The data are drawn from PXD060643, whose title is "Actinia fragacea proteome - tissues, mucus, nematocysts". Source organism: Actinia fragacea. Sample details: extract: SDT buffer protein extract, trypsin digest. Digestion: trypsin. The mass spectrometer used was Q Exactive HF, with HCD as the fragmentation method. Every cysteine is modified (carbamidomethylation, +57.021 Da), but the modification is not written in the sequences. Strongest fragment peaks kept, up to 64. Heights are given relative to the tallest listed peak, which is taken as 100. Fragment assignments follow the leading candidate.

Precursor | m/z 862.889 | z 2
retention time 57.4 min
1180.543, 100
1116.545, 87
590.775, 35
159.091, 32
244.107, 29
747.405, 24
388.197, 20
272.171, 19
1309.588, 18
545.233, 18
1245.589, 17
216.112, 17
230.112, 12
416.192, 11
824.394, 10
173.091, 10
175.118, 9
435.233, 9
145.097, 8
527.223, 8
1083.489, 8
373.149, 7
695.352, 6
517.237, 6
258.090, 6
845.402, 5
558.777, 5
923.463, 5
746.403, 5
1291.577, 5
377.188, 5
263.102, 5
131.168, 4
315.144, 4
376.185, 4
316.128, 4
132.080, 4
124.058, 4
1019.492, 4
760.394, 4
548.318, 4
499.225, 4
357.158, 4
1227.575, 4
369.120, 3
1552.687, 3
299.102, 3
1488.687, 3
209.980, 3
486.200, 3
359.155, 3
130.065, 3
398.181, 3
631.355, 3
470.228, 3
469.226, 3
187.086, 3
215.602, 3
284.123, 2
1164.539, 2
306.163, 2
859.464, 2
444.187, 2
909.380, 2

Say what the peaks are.
m/z 175.118: y1
m/z 272.171: y2
m/z 435.233: y3
m/z 548.318: y4
m/z 695.352: y5
m/z 824.394: y6
m/z 923.463: y7
m/z 1083.489: y8
m/z 1180.543: y9
m/z 590.775: y9²⁺
m/z 1309.588: y10
m/z 1552.687: y12
m/z 173.091: b2
m/z 230.112: b3
m/z 416.192: b4
m/z 545.233: b5
m/z 631.355: y5-CH4SO
m/z 760.394: y6-CH4SO
m/z 859.464: y7-CH4SO
m/z 1019.492: y8-CH4SO
m/z 1116.545: y9-CH4SO
m/z 558.777: y9-CH4SO²⁺
m/z 1245.589: y10-CH4SO
m/z 1291.577: y10-H2O
m/z 1488.687: y12-CH4SO
m/z 398.181: b4-H2O
m/z 527.223: b5-H2O
m/z 145.097: a2
m/z 388.197: a4
m/z 517.237: a5
m/z 216.112: internal GW-CO
m/z 244.107: internal GW
m/z 258.090: internal PC
m/z 315.144: internal AGW
m/z 316.128: internal WE
m/z 357.158: internal PCV
m/z 373.149: internal GWE
m/z 444.187: internal AGWE
m/z 486.200: internal EPCV
m/z 159.091: immonium W

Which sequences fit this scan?
1) TAGWEPCVEM[Oxidation]LYPR (99%)

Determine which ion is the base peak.
m/z: 1180.543 | Ion: y9 | Description: the last 9 residues (PCVEMLYPR), charge 1+

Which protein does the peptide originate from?
GFP-like non-fluorescent chromoprotein FP595 (LOC116302120, A0A6P8ILA5, Actinia tenebrosa), residues 137 to 150 (other genes whose proteins hold it: 6).

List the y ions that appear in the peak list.
y1, y2, y3, y4, y5, y6, y7, y8, y9, y10 and y12.

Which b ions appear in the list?
b2, b3, b4 and b5.